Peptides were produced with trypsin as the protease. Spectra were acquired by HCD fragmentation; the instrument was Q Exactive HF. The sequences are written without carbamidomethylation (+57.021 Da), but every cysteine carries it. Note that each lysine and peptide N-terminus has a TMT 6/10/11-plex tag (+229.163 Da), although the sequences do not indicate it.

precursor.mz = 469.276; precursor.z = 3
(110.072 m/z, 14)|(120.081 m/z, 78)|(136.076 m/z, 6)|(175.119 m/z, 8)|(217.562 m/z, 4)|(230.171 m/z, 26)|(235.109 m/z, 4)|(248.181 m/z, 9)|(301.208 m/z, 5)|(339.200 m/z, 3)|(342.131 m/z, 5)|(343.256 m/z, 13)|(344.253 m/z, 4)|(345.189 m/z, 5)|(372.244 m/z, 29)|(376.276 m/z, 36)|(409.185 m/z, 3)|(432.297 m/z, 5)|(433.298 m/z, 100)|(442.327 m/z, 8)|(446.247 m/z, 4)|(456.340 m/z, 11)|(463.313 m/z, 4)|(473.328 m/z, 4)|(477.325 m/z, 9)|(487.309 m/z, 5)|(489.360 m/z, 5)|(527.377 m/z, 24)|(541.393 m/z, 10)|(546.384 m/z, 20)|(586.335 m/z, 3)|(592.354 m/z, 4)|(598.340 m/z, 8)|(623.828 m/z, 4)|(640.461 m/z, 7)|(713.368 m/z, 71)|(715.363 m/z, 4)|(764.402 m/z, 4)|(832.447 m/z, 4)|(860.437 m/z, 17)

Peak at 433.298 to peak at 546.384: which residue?
Delta = 113.086; match: leucine or isoleucine (L/I) (residue mass 113.084).

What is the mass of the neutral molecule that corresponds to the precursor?
The value is 1404.806 Da, the product of (m/z − 1.00728) and 3.

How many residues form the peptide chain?
Residues: 9.

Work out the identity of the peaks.
y1 +K: 376.276
y2 +G: 433.298
y3 +L: 546.384
b1 +A: 301.208
b2 +A: 372.244
b4 +PE: 598.340
b5 +D: 713.368
b6 +F: 860.437
a2: 344.253
a6: 832.447
internal-PED: 342.131
imm. F: 120.081
intact tag: 230.171

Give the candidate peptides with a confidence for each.
  AAPEDFLGK	99%
Probably mixed in: IIALDGDTK, 3+, precursor 468.62. Ions: b2 456.340, y2 477.325, b3 527.377, y3 592.354, b4 640.461, y5 764.402